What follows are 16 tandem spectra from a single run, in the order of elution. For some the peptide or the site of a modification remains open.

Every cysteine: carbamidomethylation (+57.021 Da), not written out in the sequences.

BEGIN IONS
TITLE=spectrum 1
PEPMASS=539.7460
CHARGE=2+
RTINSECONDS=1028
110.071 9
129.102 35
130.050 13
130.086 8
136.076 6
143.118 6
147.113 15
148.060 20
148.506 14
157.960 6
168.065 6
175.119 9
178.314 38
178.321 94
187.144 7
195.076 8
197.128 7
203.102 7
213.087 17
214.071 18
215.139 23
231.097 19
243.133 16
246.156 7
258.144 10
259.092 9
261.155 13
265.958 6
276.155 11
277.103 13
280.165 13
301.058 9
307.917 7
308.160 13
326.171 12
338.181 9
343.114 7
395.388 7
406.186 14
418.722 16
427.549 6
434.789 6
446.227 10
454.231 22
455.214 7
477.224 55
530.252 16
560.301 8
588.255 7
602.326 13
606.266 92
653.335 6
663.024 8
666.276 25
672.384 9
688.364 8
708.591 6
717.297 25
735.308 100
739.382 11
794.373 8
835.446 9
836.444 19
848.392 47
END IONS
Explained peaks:
m/z 735.308: y6
m/z 606.266: y5
m/z 477.224: y4
m/z 848.392: y7
m/z 717.297: y6-H2O
m/z 231.097: b2
m/z 213.087: b2-H2O
m/z 406.186: y3
m/z 326.171: b3-H2O
m/z 175.119: y1
m/z 455.214: b4-H2O
m/z 246.156: y2
m/z 588.255: y5-H2O
m/z 203.102: a2
Suggested sequence: ETLEEACAR
Certainty: probable
Next best: ETIEEACAR (unlikely)
Mass alone cannot separate the I and L versions.
Mass error: +1.3 ppm | Intensity explained: 38% | Order not fixed by the main ion series: E1-T2

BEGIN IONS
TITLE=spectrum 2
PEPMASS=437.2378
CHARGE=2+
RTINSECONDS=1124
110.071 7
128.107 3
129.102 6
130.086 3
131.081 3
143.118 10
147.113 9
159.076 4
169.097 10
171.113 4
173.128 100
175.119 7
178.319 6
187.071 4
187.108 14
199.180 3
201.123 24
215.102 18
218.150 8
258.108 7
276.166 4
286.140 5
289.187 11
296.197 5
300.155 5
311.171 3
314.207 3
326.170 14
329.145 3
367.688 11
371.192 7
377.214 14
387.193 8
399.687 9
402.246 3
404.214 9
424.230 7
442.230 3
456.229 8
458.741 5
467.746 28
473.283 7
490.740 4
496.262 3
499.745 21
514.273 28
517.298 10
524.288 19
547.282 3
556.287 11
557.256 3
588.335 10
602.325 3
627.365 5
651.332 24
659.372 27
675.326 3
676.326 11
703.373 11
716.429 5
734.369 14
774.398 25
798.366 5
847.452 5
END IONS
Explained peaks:
m/z 659.372: y7
m/z 774.398: y8
m/z 201.123: y2-NH3
m/z 215.102: b2
m/z 187.108: a2
m/z 289.187: y3
m/z 588.335: y6
m/z 517.298: y5
m/z 404.214: y4
m/z 147.113: y1
m/z 218.150: y2
m/z 258.108: int(DAA)
m/z 371.192: int(DAAL)
m/z 129.102: y1-H2O
m/z 300.155: int(ALD)
m/z 286.140: b3
m/z 130.086: y1-NH3
Suggested sequence: VDAALDAAK
Certainty: confident
Mass error: +0.8 ppm | Intensity explained: 29% | Order not fixed by the main ion series: none
Likely interfering peptide: SLLSLM(ox)HHTTR/3 at m/z 437.90, with y1 175.119, y2 276.166, b3 314.207, y3 377.214, y4 514.273, y5 651.332, y6 798.366

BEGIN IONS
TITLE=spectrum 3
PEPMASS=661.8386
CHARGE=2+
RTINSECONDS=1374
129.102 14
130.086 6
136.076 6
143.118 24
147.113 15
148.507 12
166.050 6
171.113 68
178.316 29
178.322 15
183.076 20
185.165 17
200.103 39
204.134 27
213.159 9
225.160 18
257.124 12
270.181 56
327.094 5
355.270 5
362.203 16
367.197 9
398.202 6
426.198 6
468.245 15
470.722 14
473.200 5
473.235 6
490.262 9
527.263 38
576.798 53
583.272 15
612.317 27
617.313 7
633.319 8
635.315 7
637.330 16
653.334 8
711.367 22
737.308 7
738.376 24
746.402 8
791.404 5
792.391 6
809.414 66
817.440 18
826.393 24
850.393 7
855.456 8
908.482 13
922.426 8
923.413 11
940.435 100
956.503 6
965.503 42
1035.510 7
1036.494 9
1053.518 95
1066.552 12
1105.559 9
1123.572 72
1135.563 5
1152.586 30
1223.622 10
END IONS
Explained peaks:
m/z 1123.572: y11
m/z 809.414: y7
m/z 965.503: y9
m/z 200.103: b2
m/z 738.376: y6
m/z 183.076: b2-NH3
m/z 637.330: y5
m/z 362.203: y3
m/z 147.113: y1
m/z 129.102: y1-H2O
m/z 908.482: y8
m/z 1066.552: y10
m/z 257.124: b3
m/z 1105.559: y11-H2O
m/z 490.262: y4
m/z 617.313: y12-H2O++
m/z 792.391: y7-NH3
m/z 473.235: y4-NH3
m/z 130.086: y1-NH3
m/z 791.404: y7-H2O
Suggested sequence: AQGTGVATFQSQK
Certainty: confident
Mass error: +0.0 ppm | Intensity explained: 32% | Order not fixed by the main ion series: A1-Q2, S11-Q12
Likely interfering peptide: VAVINDKDTYGK/2 at m/z 661.85, with b2 171.113, y2 204.134, b3 270.181, y3 367.197, y4 468.245, y5 583.272, y6 711.367, y7 826.393, b8 855.456, y8 940.435, b9 956.503, y9 1053.518, y10 1152.586, y11 1223.622

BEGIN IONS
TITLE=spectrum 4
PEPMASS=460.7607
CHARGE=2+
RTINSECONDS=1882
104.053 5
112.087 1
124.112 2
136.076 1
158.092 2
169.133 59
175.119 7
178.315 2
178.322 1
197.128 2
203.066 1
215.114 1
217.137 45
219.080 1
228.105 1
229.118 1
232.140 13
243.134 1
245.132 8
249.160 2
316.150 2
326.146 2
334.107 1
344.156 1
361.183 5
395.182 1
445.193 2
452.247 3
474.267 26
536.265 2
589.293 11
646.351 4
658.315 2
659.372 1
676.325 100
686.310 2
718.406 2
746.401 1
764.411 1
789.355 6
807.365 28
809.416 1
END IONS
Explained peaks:
m/z 175.119: y1
m/z 104.053: imm. M
m/z 452.247: prec-NH3++
m/z 536.265: b4
m/z 158.092: y1-NH3
m/z 718.406: a6
m/z 764.411: y6
m/z 746.401: b6
m/z 112.087: imm. R-NH3
Suggested sequence: RFTMPIR
Certainty: probable
Mass error: +0.7 ppm | Intensity explained: 7% | Order not fixed by the main ion series: F2-M4, P5-I6
Likely interfering peptide: LMSDLEGR/2 at m/z 460.73, with y2 232.140, b2 245.132, y3 361.183, y4 474.267, y5 589.293, y6 676.325, y7 807.365

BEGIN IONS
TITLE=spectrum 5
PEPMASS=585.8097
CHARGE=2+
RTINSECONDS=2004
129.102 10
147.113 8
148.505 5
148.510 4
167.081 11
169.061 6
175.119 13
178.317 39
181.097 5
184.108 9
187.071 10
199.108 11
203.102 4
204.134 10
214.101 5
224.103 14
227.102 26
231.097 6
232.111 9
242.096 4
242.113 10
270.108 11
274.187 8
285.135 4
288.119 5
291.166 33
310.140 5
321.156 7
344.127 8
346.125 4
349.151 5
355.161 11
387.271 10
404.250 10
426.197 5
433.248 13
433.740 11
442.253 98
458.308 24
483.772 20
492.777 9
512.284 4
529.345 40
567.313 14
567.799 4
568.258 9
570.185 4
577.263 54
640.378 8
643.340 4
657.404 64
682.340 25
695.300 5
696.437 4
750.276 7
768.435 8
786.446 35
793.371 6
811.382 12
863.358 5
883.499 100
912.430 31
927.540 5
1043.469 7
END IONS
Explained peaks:
m/z 883.499: y8
m/z 442.253: y8++
m/z 657.404: y6
m/z 529.345: y5
m/z 786.446: y7
m/z 227.102: int(PE)
m/z 458.308: y4
m/z 483.772: y9-H2O++
m/z 175.119: y1
m/z 433.248: y8-H2O++
m/z 355.161: int(PEQ)
m/z 270.108: b3-H2O
m/z 199.108: int(TP)
m/z 433.740: y8-NH3++
m/z 187.071: b2
m/z 387.271: y3
m/z 492.777: y9++
m/z 768.435: y7-H2O
m/z 274.187: y2
m/z 640.378: y6-NH3
m/z 169.061: b2-H2O
m/z 181.097: int(TP-H2O)
m/z 288.119: b3
m/z 426.197: int(PEQA)
m/z 695.300: b7-H2O
m/z 512.284: y10-H2O++
Suggested sequence: EGTPEQAALVR
Certainty: confident
Mass error: +0.7 ppm | Intensity explained: 57% | Order not fixed by the main ion series: E1-G2

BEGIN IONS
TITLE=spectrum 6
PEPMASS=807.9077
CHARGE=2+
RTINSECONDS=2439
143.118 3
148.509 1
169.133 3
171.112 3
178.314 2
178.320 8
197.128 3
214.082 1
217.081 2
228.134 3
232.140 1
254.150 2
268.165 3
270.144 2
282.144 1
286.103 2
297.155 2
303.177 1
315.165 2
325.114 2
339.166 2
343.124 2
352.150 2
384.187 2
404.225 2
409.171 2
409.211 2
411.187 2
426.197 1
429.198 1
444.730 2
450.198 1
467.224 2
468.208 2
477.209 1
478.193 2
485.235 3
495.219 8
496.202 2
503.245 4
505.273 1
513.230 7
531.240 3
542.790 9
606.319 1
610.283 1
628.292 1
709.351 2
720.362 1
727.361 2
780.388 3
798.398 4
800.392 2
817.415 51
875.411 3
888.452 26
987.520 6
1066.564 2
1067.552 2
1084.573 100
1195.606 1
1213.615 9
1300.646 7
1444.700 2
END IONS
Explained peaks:
m/z 1084.573: y11
m/z 817.415: y8
m/z 888.452: y9
m/z 542.790: y11++
m/z 1213.615: y12
m/z 1300.646: y13
m/z 513.230: b6-H2O
m/z 987.520: y10
m/z 503.245: a6
m/z 798.398: b9
m/z 531.240: b6
m/z 268.165: int(PVA)
m/z 228.134: b3
m/z 143.118: a2
m/z 171.112: b2
m/z 780.388: b9-H2O
m/z 169.133: int(PV-CO)
m/z 197.128: int(PV)
m/z 384.187: b5-H2O
m/z 315.165: b4
m/z 1067.552: y11-NH3
m/z 444.730: y9++
m/z 727.361: b8
m/z 404.225: y4
m/z 409.211: y8++
m/z 1066.564: y11-H2O
m/z 1444.700: y15
m/z 217.081: int(SE)
m/z 800.392: y8-NH3
m/z 297.155: b4-H2O
m/z 709.351: b8-H2O
m/z 232.140: y2
m/z 303.177: y3
m/z 720.362: y7
m/z 505.273: y5
m/z 1195.606: y12-H2O
m/z 610.283: b7-H2O
m/z 628.292: b7
m/z 606.319: y6
Suggested sequence: GLGSSEPVAPNTTTAGR
Certainty: confident
Mass error: -0.0 ppm | Intensity explained: 83% | Order not fixed by the main ion series: G1-L2, G16-R17

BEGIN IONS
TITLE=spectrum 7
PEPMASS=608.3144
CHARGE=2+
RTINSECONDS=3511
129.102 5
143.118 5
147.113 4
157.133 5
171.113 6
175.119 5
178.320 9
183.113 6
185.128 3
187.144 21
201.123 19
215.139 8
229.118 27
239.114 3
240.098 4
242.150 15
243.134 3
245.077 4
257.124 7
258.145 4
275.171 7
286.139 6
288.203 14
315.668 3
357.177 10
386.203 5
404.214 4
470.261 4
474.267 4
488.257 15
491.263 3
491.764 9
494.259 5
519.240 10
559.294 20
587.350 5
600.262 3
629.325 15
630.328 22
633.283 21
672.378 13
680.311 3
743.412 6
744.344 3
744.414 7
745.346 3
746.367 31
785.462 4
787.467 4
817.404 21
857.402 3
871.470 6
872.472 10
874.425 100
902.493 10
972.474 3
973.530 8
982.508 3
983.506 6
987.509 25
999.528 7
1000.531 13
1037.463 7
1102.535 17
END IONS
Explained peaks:
m/z 874.425: y8
m/z 746.367: y6
m/z 229.118: b2
m/z 987.509: y9
m/z 817.404: y7
m/z 633.283: y5
m/z 201.123: a2
m/z 1102.535: y10
m/z 357.177: int(DIGA)
m/z 519.240: y4
m/z 275.171: y2
m/z 286.139: int(DIG)
m/z 171.113: int(IG)
m/z 386.203: y3-H2O
m/z 157.133: int(AL-CO)
m/z 143.118: int(IG-CO)
m/z 494.259: y9++
m/z 129.102: y1-H2O
m/z 147.113: y1
m/z 470.261: b5
m/z 404.214: y3
m/z 258.145: y2-NH3
m/z 245.077: int(DE)
m/z 857.402: y8-NH3
m/z 185.128: int(AL)
Suggested sequence: LDIGALNDEQK
Certainty: confident
Mass error: -0.0 ppm | Intensity explained: 53% | Order not fixed by the main ion series: none
Likely interfering peptide: GALADTVIGNGVK/2 at m/z 607.84, with b3 242.150, y5 474.267, y6 587.350, y8 787.467, y9 902.493, y10 973.530

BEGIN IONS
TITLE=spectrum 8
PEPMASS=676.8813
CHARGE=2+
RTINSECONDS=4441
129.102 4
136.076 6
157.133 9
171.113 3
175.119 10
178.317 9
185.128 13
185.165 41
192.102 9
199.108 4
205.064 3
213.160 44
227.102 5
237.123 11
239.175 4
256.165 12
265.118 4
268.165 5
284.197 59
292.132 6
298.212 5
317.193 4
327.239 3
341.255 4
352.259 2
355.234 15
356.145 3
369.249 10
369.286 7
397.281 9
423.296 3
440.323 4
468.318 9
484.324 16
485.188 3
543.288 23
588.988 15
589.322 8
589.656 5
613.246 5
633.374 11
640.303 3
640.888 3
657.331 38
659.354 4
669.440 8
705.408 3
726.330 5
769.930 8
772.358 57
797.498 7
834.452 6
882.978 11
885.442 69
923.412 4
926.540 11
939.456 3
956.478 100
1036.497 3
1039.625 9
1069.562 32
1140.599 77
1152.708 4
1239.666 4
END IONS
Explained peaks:
m/z 956.478: y9
m/z 1140.599: y11
m/z 885.442: y8
m/z 284.197: b3
m/z 772.358: y7
m/z 213.160: b2
m/z 185.165: a2
m/z 657.331: y6
m/z 1069.562: y10
m/z 543.288: y5
m/z 355.234: int(VALA)
m/z 185.128: int(AL)
m/z 256.165: int(ALA)
m/z 369.249: int(ALAL)
m/z 175.119: y1
m/z 397.281: b4
m/z 157.133: int(AL-CO)
m/z 468.318: b5
m/z 369.286: a4
m/z 227.102: int(PE)
m/z 298.212: int(LAL)
m/z 199.108: int(PE-CO)
m/z 317.193: y3
m/z 440.323: a5
m/z 1239.666: y12
m/z 640.303: y6-NH3
m/z 171.113: int(VA)
m/z 939.456: y9-NH3
Suggested sequence: IVALALDNPEAAR
Certainty: confident
Mass error: +1.5 ppm | Intensity explained: 75% | Order not fixed by the main ion series: P9-E10
Likely interfering peptide: YTPEEEQLLEQGKPVIR/3 at m/z 677.03, with b2 265.118, y4 484.324, y6 669.440, y7 797.498, y8 926.540, y9 1039.625, y10 1152.708

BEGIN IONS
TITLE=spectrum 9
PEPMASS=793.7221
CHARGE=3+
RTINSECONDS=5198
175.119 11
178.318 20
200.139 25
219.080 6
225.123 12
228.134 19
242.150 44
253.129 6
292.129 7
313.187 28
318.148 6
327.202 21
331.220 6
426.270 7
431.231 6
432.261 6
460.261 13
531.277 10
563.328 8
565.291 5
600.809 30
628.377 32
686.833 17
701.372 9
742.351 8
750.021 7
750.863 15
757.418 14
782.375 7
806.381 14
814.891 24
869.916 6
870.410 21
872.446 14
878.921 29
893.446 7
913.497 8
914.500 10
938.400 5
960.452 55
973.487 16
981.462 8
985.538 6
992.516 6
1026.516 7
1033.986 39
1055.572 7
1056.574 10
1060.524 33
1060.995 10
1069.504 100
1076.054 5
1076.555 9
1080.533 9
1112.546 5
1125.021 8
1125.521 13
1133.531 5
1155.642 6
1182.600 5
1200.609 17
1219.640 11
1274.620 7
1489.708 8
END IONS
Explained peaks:
m/z 1069.504: y18++
m/z 960.452: y16++
m/z 242.150: b2
m/z 1033.986: y17++
m/z 600.809: y10++
m/z 878.921: y15++
m/z 313.187: b3
m/z 814.891: y14++
m/z 870.410: y15-NH3++
m/z 1200.609: y10
m/z 686.833: y12++
m/z 750.863: y13++
m/z 806.381: y14-NH3++
m/z 1125.521: y19-NH3++ iso1
m/z 225.123: b2-NH3
m/z 175.119: y1
m/z 1060.995: y18-NH3++
m/z 742.351: y13-NH3++
m/z 1125.021: y19-NH3++
m/z 292.129: int(YQ)
m/z 869.916: y15-H2O++
m/z 331.220: y2
m/z 565.291: y9++
m/z 1133.531: y19++
m/z 1112.546: y9-NH3
m/z 1182.600: y10-H2O
Suggested sequence: LQAFYQQQGDAPLWSADERR
Certainty: confident
Mass error: +1.7 ppm | Intensity explained: 56% | Order not fixed by the main ion series: G9-D10, P12-E18

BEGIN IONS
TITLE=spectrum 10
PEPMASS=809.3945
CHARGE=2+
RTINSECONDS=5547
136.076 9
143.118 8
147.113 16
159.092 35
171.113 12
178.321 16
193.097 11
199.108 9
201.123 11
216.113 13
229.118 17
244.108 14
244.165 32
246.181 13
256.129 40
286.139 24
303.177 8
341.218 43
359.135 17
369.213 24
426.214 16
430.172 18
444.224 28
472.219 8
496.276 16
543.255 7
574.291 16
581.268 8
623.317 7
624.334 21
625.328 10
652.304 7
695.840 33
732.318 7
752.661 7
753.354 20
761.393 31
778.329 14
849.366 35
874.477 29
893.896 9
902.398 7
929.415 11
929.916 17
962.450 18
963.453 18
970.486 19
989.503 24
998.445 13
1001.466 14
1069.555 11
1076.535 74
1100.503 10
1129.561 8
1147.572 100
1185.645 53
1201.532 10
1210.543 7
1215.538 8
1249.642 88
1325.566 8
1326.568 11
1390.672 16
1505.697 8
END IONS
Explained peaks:
m/z 244.165: y2
m/z 970.486: y8
m/z 147.113: y1
m/z 426.214: y7-H2O++
m/z 1069.555: y9
m/z 193.097: a2
m/z 136.076: imm. Y
m/z 732.318: b7-NH3
Suggested sequence: GYQEAVTYSFIDPK
Certainty: probable
Mass error: +1.4 ppm | Intensity explained: 10% | Order not fixed by the main ion series: G1-A5, T7-D12

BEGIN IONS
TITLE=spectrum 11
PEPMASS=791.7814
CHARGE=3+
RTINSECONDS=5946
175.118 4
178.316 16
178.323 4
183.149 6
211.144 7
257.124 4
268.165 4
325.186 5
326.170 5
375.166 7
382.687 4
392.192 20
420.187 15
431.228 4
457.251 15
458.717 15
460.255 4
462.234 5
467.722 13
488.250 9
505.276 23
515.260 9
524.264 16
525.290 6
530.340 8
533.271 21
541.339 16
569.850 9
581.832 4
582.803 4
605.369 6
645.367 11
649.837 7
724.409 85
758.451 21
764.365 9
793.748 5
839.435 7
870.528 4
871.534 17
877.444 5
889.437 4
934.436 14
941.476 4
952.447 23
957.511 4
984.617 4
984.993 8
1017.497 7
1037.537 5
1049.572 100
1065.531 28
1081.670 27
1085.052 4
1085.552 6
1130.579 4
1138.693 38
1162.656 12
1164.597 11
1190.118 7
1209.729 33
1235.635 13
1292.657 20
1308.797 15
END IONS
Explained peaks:
m/z 1138.693: y10
m/z 1209.729: y11
m/z 1065.531: b10
m/z 1081.670: y9
m/z 952.447: b9
m/z 758.451: y6
m/z 533.271: b10++
m/z 1292.657: b13
m/z 871.534: y7
m/z 524.264: b10-H2O++
m/z 541.339: y9++
m/z 1308.797: y12
m/z 934.436: b9-H2O
m/z 467.722: b9-H2O++
m/z 1235.635: b12
m/z 1164.597: b11
m/z 645.367: y5
m/z 569.850: y10++
m/z 764.365: b7
m/z 530.340: y4
m/z 211.144: int(PL)
m/z 183.149: int(PL-CO)
m/z 605.369: y11++
m/z 1037.537: a10
m/z 325.186: int(VAGP)
m/z 268.165: int(GPL)
m/z 984.617: y8
m/z 382.687: b7++
m/z 582.803: b11++
Suggested sequence: RSSGFTQSTIVAGPLLLDLNRK
Certainty: confident
Mass error: +2.0 ppm | Intensity explained: 48% | Order not fixed by the main ion series: R1-Q7, S8-T9, L19-K22

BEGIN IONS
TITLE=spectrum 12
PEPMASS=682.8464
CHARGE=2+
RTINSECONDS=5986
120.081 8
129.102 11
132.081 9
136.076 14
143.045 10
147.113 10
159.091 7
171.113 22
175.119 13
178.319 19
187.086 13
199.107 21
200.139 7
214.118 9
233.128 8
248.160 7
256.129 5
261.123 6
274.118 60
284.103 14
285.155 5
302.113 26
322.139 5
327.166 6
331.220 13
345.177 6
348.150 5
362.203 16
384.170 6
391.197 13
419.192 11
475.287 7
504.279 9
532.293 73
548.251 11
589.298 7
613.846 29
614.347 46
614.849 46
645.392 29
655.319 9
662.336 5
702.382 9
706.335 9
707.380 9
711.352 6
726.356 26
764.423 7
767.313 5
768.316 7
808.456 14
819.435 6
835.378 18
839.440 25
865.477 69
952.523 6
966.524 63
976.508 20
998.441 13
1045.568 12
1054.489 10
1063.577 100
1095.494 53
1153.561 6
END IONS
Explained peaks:
m/z 1063.577: y10
m/z 532.293: y10++
m/z 865.477: y8
m/z 966.524: y9
m/z 274.118: a2
m/z 645.392: y6
m/z 302.113: b2
m/z 171.113: int(IG)
m/z 199.107: int(PT)
m/z 362.203: y3
m/z 284.103: b2-H2O
m/z 136.076: imm. Y
m/z 808.456: y7
m/z 391.197: int(GYIG)
m/z 1045.568: y10-H2O
m/z 129.102: y1-H2O
m/z 419.192: int(PTGY)
m/z 147.113: y1
m/z 248.160: y2
m/z 589.298: int(PTGYIG)
m/z 159.091: imm. W
m/z 475.287: y4
m/z 345.177: y3-NH3
m/z 256.129: int(PTG)
m/z 322.139: int(TGY)
m/z 285.155: int(GIN)
Suggested sequence: DWPTGYIGINTK
Certainty: likely
Next best: DWPTGYLGINTK (unlikely)
Mass alone cannot separate the I and L versions.

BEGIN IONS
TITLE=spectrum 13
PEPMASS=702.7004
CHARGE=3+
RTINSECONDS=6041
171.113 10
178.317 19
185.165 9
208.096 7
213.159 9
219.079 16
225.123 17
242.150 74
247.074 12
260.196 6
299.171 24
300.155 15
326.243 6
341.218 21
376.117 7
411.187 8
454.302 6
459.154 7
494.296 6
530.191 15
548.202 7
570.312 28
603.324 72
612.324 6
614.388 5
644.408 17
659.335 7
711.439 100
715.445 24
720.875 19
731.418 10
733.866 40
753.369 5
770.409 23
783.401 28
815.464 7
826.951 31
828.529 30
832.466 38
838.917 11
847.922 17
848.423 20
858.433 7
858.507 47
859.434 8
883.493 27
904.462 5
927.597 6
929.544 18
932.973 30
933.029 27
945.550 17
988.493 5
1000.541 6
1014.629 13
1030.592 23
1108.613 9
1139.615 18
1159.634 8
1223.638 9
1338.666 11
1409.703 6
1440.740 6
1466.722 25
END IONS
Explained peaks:
m/z 242.150: b2
m/z 603.324: y5
m/z 733.866: y13++
m/z 832.466: y7
m/z 932.973: y17++
m/z 783.401: y14++
m/z 1466.722: y13
m/z 299.171: b3
m/z 848.423: y15++ iso1
m/z 847.922: y15++
m/z 945.550: y8
m/z 225.123: b2-NH3
m/z 300.155: int(GLE)
m/z 838.917: y15-H2O++
m/z 1338.666: y11
m/z 731.418: y6
m/z 1108.613: y9
m/z 1223.638: y10
m/z 1409.703: y12
m/z 612.324: y10++
m/z 988.493: y18-NH3++
m/z 904.462: y16++
Suggested sequence: IQGLEVGADDYITKPFSPR
Certainty: confident
Mass error: +0.0 ppm | Intensity explained: 42% | Order not fixed by the main ion series: I1-Q2, P15-R19
Likely interfering peptide: DMETAFPPSLVAK/2 at m/z 703.36, with b2 247.074, b3 376.117, b5 548.202, y6 614.388, y7 711.439, y8 858.507, y9 929.544, y10 1030.592, y11 1159.634

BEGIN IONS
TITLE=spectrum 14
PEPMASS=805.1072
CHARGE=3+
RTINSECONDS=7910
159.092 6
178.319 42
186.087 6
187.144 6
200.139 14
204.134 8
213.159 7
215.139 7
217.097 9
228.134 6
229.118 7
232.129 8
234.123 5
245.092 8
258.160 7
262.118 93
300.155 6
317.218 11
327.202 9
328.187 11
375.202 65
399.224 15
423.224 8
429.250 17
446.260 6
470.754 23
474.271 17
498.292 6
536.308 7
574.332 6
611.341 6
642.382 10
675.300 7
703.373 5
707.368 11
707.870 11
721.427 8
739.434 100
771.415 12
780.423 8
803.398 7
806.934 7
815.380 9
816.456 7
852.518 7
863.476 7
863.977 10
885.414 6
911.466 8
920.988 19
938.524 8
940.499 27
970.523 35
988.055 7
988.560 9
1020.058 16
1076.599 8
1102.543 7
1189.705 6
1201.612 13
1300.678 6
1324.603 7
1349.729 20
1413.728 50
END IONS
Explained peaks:
m/z 739.434: y7
m/z 262.118: b2
m/z 375.202: b3
m/z 1413.728: y13
m/z 970.523: y18++
m/z 1349.729: y13-CH4SO
m/z 920.988: y17++
m/z 474.271: b4
m/z 1020.058: y19++
m/z 399.224: int(VDLA)
m/z 200.139: int(AK)
m/z 771.415: y14++
m/z 707.870: b13-H2O++
m/z 328.187: int(VDL)
m/z 707.368: y13++
m/z 317.218: y3
m/z 863.977: y16++ iso1
m/z 642.382: y6
m/z 988.560: y19-CH4SO++ iso1
m/z 327.202: int(NLV)
m/z 1076.599: y20++
m/z 721.427: y7-H2O
m/z 423.224: int(PPVE)
m/z 204.134: y2
m/z 245.092: b2-NH3
m/z 938.524: y18-CH4SO++
m/z 213.159: int(LV)
m/z 536.308: int(PPVEL)
m/z 852.518: y8
m/z 863.476: y16++
m/z 806.934: y15++
m/z 229.118: int(DL)
m/z 988.055: y19-CH4SO++
m/z 675.300: int(PTSM(ox)EL)
m/z 446.260: y4
m/z 228.134: int(NL)
m/z 300.155: int(DLA)
m/z 234.123: a2
Suggested sequence: FNLVVDLAKPTSM(ox)ELPPVELGK
Certainty: confident
Mass error: +1.0 ppm | Intensity explained: 72% | Order not fixed by the main ion series: F1-N2, P10-E14, P17-V18, G21-K22

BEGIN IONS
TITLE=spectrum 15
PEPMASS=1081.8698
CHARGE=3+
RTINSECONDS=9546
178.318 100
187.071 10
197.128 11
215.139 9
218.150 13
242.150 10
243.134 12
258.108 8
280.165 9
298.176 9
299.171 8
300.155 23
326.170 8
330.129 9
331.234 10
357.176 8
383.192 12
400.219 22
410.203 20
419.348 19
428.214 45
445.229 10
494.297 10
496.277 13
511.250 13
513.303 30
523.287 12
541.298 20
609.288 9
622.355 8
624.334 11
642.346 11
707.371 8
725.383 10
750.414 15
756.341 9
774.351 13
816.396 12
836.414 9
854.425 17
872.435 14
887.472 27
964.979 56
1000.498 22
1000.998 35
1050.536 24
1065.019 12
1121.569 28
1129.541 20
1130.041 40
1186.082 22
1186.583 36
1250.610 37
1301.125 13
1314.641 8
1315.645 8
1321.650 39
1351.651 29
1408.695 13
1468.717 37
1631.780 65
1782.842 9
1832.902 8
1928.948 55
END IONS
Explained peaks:
m/z 1631.780: y13
m/z 964.979: y16++
m/z 1928.948: y16
m/z 428.214: b5
m/z 1130.041: y19++ iso1
m/z 1321.650: y11
m/z 1468.717: y12
m/z 1250.610: y10
m/z 1186.583: y20++ iso1
m/z 1000.998: y17++ iso1
m/z 513.303: a6
m/z 1351.651: y23++
m/z 1121.569: y9
m/z 887.472: y7
m/z 1050.536: y8
m/z 300.155: int(LGE)
m/z 400.219: a5
m/z 1186.082: y20++
m/z 1000.498: y17++
m/z 541.298: b6
m/z 410.203: b5-H2O
m/z 1129.541: y19++
m/z 854.425: b9-H2O
m/z 750.414: y6
m/z 872.435: b9
m/z 1301.125: y22++
m/z 511.250: int(TVYF)
m/z 218.150: y2
m/z 243.134: int(EI)
m/z 816.396: y13++
m/z 1065.019: y18++
m/z 523.287: b6-H2O
m/z 624.334: b7-H2O
m/z 642.346: b7
m/z 197.128: int(IT-H2O)
m/z 187.071: int(GE)
m/z 445.229: int(EITT)
m/z 725.383: b8-H2O
m/z 494.297: y4
m/z 331.234: y3
m/z 242.150: b3
m/z 215.139: int(IT)
m/z 330.129: int(EEA)
m/z 280.165: int(PTV-H2O)
m/z 298.176: int(PTV)
m/z 299.171: b4
m/z 1315.645: b13 iso1
m/z 622.355: y5
m/z 357.176: int(GLGE)
m/z 1314.641: b13
Suggested sequence: AGLGEITTEIEEAPTVYFAEAYHQQYLAK selected as M+1
Certainty: probable
Intensity explained: 81% | Order not fixed by the main ion series: A1-L3, T8-E9, P14-V16, A28-K29

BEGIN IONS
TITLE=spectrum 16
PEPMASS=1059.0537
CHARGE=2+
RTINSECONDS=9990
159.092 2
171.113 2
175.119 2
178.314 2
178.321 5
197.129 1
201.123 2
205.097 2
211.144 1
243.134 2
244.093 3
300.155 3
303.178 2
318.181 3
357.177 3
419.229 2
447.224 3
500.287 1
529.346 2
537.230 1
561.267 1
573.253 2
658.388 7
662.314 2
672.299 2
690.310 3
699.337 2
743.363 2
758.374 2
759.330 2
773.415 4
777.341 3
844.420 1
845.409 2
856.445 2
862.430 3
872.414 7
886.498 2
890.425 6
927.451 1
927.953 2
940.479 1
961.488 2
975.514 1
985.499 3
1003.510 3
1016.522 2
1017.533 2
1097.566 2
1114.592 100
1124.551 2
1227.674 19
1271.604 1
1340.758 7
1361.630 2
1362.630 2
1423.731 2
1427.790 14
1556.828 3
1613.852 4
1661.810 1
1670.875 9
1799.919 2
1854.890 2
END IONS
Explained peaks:
m/z 1114.592: y9
m/z 1227.674: y10
m/z 1427.790: y12
m/z 1670.875: y15
m/z 1340.758: y11
m/z 872.414: b9-H2O
m/z 658.388: y5
m/z 890.425: b9
m/z 773.415: y6
m/z 1613.852: y14
m/z 1003.510: b10
m/z 1556.828: y13
m/z 318.181: b3
m/z 300.155: int(GLE)
m/z 777.341: b8
m/z 244.093: int(EGG)
m/z 447.224: b4
m/z 690.310: b7
m/z 862.430: a9
m/z 357.177: int(GLEG)
m/z 886.498: y7
m/z 1017.533: y8
m/z 175.119: y1
m/z 759.330: b8-H2O
m/z 303.178: y2
m/z 171.113: int(GL)
m/z 1097.566: y9-NH3
m/z 672.299: b7-H2O
m/z 205.097: b2
m/z 243.134: int(LE)
m/z 529.346: y4
m/z 201.123: int(SL)
m/z 662.314: a7
m/z 419.229: a4
m/z 699.337: int(PMLDEL)
m/z 1799.919: y16
m/z 211.144: int(IP)
m/z 975.514: a10
m/z 561.267: b6
Suggested sequence: FGLEGGESLIPMLDELIQR
Certainty: confident
Mass error: +2.6 ppm | Intensity explained: 83% | Order not fixed by the main ion series: F1-G2

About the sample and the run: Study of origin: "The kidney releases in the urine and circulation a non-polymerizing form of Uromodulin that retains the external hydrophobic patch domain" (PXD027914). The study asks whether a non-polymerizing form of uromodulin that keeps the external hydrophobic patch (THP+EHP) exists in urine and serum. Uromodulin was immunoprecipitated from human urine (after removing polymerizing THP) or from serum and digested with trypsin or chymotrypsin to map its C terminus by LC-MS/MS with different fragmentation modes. Recorded for this sample: organism: Homo sapiens; method: Orbitrap Fusion Lumos, trypsin digest, EThcD. The digest was prepared with trypsin. Fragmentation by HCD.